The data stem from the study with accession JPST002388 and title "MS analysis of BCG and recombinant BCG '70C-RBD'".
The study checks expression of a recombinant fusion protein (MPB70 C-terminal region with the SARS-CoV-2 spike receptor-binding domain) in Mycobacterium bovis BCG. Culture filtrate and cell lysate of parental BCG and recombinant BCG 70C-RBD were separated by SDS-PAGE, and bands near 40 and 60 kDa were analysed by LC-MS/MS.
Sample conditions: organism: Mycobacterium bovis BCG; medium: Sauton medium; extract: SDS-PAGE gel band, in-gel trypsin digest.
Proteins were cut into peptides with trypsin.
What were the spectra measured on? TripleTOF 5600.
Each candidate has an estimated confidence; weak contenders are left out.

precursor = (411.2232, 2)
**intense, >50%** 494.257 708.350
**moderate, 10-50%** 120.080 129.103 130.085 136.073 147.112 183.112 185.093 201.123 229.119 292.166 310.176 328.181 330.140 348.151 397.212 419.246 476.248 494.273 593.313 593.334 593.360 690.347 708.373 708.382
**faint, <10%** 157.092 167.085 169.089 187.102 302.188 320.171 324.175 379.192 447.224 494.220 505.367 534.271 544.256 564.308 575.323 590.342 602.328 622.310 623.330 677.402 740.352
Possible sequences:
* LDVPSYK (99%)
Modifications: none; Elemental formula: C38H60N8O12; Mass error: -1.5 ppm; Intensity explained: 66%; Bond coverage: 6 of 6; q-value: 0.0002
Interpreted peaks: 147.11 is y1; 310.18 is y2; 397.21 is y3; 494.26 is y4; 593.33 is y5; 708.35 is y6; 229.12 is b2; 328.18 is b3; 129.10 is y1-H2O; 130.09 is y1-NH3; 292.17 is y2-H2O; 379.19 is y3-H2O; 476.25 is y4-H2O; 575.32 is y5-H2O; 690.35 is y6-H2O; 201.12 is a2; 185.09 is int(PS); 348.15 is int(PSY); 447.22 is int(VPSY); 136.07 is immonium Y